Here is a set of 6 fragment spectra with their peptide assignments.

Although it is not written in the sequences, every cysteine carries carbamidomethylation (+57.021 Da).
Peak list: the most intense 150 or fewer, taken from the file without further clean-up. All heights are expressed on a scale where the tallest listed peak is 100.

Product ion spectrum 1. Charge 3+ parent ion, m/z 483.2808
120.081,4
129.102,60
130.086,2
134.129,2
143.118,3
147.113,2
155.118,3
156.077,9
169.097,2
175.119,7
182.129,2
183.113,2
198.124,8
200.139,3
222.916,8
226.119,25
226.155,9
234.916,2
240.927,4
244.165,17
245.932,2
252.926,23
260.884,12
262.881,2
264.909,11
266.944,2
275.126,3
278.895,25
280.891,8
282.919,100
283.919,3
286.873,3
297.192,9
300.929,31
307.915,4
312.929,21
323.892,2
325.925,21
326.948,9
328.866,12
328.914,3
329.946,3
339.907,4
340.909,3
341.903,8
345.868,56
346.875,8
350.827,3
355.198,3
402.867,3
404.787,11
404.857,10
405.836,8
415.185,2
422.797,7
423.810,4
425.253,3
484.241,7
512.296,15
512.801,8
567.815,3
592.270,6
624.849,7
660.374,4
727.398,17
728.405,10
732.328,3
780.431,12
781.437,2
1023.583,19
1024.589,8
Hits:
1. KAPQPAKPKEEPK - almost certain, 99%
Error: +0.8 ppm | Matched intensity: 28%
Assigned peaks: 129.102: y1-H2O, 130.086: y1-NH3, 147.113: y1, 182.129: b2-H2O, 183.113: b2-NH3, 200.139: b2, 226.155: y2-H2O, 244.165: y2, 297.192: b3, 355.198: y3-H2O, 425.253: b4, 484.241: y4-H2O, 512.296: y9++, 512.801: y9++ M+1, 567.815: y10-NH3++, 624.849: y11++, 660.374: y12++, 727.398: y6, 728.405: y6 M+1, 1023.583: y9, 1024.589: y9 M+1

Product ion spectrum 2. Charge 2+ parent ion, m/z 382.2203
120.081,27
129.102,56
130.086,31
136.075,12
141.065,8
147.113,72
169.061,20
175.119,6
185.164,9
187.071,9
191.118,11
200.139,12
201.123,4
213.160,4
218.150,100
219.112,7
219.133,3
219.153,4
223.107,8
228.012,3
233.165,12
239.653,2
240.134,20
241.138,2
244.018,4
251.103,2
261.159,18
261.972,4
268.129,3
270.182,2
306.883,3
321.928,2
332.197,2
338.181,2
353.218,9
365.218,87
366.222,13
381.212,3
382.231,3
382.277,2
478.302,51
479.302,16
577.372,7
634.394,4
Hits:
1. EGVLFAK - almost certain, 99%
Error: -2.0 ppm | Matched intensity: 86%
Assigned peaks: 120.081: imm(F), 129.102: y1-H2O, 130.086: y1-NH3, 147.113: y1, 169.061: b2-H2O, 185.164: int VL-CO, 187.071: b2, 191.118: int FA-CO, 200.139: y2-H2O, 201.123: y2-NH3, 213.160: int VL, 218.150: y2, 219.112: int FA, 219.153: y2 M+1, 233.165: int LF-CO, 239.653: y4++, 261.159: int LF, 268.129: b3-H2O, 270.182: int GVL, 332.197: int LFA, 365.218: y3, 366.222: y3 M+1, 478.302: y4, 479.302: y4 M+1, 577.372: y5, 634.394: y6

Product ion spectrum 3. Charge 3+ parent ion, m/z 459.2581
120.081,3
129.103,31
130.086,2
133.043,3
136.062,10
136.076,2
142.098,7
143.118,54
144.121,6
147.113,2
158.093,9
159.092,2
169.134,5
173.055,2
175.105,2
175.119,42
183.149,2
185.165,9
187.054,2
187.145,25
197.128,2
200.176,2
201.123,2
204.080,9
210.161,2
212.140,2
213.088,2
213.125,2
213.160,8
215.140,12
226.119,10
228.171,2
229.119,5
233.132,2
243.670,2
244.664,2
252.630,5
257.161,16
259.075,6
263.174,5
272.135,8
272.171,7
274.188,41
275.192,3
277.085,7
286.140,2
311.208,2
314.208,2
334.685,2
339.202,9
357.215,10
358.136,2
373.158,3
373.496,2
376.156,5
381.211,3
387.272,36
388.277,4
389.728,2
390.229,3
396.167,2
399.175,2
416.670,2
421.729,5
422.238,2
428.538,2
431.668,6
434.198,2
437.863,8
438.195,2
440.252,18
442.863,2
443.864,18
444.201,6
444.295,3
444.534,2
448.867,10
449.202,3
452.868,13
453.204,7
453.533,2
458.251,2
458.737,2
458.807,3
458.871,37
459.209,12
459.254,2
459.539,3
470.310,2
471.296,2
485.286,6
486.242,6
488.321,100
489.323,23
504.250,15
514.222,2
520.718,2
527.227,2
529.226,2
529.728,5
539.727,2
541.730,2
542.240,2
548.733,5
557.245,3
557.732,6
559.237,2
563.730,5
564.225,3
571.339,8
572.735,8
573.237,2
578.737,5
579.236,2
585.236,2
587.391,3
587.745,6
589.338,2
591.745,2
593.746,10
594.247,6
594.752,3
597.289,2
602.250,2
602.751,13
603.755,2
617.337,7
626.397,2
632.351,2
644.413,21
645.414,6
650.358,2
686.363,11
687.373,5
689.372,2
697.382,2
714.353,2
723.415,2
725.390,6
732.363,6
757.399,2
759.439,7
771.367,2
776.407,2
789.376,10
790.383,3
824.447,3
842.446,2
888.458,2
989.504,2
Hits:
1. KVEM(+15.99)LDGVTIVR - almost certain, 99%
Error: -1.2 ppm | Matched intensity: 50%
Assigned peaks: 158.093: y1-NH3, 173.055: int DG, 175.119: y1, 185.165: int IV-CO, 187.145: int TI-CO, 197.128: int TI-H2O, 200.176: a2, 201.123: int VT, 210.161: b2-H2O, 213.160: int IV, 215.140: int TI, 228.171: b2, 229.119: int VE, 244.664: y4++, 252.630: b4++, 257.161: y2-NH3, 259.075: int EM(+15.99)-H2O, 274.188: y2, 275.192: y2 M+1, 277.085: int EM(+15.99), 286.140: int LDG, 314.208: int VTI, 339.202: b3-H2O, 357.215: b3, 376.156: int VEM(+15.99), 387.272: y3, 388.277: y3 M+1, 440.252: b4-CH4SO, 470.310: y4-H2O, 471.296: y4-NH3, 486.242: b4-H2O, 488.321: y4, 489.323: y4 M+1, 504.250: b4, 587.391: y5, 589.338: a5, 617.337: b5, 626.397: y6-H2O, 644.413: y6, 645.414: y6 M+1, 714.353: b6-H2O, 725.390: b7-CH4SO, 732.363: b6, 759.439: y7, 771.367: b7-H2O, 789.376: b7, 790.383: b7 M+1, 888.458: b8, 989.504: b9

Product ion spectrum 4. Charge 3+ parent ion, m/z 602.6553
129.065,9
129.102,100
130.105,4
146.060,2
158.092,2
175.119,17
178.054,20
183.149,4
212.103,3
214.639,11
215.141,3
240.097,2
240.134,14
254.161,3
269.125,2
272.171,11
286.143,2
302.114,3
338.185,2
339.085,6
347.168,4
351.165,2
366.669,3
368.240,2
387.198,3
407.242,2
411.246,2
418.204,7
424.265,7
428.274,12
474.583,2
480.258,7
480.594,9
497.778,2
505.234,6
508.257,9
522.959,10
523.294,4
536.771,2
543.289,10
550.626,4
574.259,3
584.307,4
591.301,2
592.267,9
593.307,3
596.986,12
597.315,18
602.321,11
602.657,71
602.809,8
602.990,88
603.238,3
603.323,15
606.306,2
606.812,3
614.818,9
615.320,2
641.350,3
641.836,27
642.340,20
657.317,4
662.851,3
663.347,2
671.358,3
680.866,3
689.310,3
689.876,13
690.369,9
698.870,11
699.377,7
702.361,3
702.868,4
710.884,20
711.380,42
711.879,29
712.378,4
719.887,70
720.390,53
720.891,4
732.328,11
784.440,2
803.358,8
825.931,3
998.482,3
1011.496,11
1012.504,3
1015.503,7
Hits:
1. (-17.03)-QQKPLGRPFGGGGDRPR - almost certain, 99%
Error: -0.2 ppm | Matched intensity: 59%
Assigned peaks: 158.092: y1-NH3, 175.119: y1, 212.103: a2, 214.639: y3++, 215.141: y3++ M+1, 240.097: b2, 254.161: y2-H2O, 272.171: y2, 351.165: b3-NH3, 411.246: y3-NH3, 424.265: int PLGR, 428.274: y3, 480.258: y14+++, 480.594: y14+++ M+1, 508.257: y10++, 522.959: y15+++, 523.294: y15+++ M+1, 596.986: prec-NH3+++, 597.315: prec-NH3+++ M+1, 602.657: prec+++, 602.990: prec+++ M+1, 603.323: prec+++ M+2, 606.306: y12-NH3++, 606.812: y12-NH3++ M+1, 614.818: y12++, 615.320: y12++ M+1, 662.851: y13-NH3++, 663.347: y13-NH3++ M+1, 671.358: y13++, 710.884: y14-H2O++, 711.380: y14-NH3++, 711.879: y14-NH3++ M+1, 712.378: y14-NH3++ M+2, 719.887: y14++, 720.390: y14++ M+1, 720.891: y14++ M+2, 998.482: y10-NH3, 1015.503: y10

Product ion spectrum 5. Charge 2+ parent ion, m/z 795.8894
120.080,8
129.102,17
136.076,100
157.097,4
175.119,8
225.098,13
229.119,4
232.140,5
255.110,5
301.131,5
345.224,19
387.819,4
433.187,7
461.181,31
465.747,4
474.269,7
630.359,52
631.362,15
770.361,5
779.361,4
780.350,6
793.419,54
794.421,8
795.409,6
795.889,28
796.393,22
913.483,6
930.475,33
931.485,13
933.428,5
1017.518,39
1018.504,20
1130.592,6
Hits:
1. (-17.03)-QWYLSHYGVELGR - almost certain, 99%
Error: +1.0 ppm | Matched intensity: 89%
Assigned peaks: 129.102: int GV-CO, 136.076: imm(Y), 157.097: int GV, 175.119: y1, 225.098: int SH, 229.119: int VE, 232.140: y2, 301.131: int HY, 345.224: y3, 433.187: a3, 461.181: b3, 465.747: y8++, 474.269: y4, 630.359: y6, 631.362: y6 M+1, 780.350: b6-H2O, 793.419: y7, 794.421: y7 M+1, 795.889: prec++, 796.393: prec++ M+1, 930.475: y8, 931.485: y8 M+1, 1017.518: y9, 1130.592: y10

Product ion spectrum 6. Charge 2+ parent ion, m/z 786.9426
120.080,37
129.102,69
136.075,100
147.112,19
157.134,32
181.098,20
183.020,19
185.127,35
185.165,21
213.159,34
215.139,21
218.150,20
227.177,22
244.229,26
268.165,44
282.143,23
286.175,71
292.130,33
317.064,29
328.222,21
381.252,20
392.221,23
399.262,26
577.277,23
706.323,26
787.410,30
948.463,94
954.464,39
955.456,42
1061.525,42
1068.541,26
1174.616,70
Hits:
1. LATLLLLEETEEAK - almost certain, 99%
Error: +3.1 ppm | Matched intensity: 55%
Assigned peaks: 129.102: y1-H2O, 147.112: y1, 157.134: a2, 185.127: b2, 215.139: int TL, 218.150: y2, 268.165: b3-H2O, 286.175: b3, 328.222: int TLL, 381.252: b4-H2O, 399.262: b4, 577.277: y5, 706.323: y6, 948.463: y8, 1061.525: y9, 1174.616: y10

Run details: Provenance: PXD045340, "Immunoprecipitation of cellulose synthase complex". Organism(s): Arabidopsis thaliana. 10-day-old seedlings homogenised in Co-IP buffer; 5 mg protein incubated with GFP-Trap A beads, washed, on-bead trypsin digestion with DTT reduction and iodoacetamide alkylation; LC-MS/MS on Q Exactive; Proteome Discoverer 2.4 search. Sample conditions: material: seedlings; genotype: expressing LTi6b-GFP; treatment: control bait LTi6b-GFP; time: 10 days old; extract: GFP-Trap immunoprecipitation, on-bead trypsin digest. Peptides were generated by digestion with trypsin. Peptides were fragmented with HCD and the spectra were recorded on Q Exactive.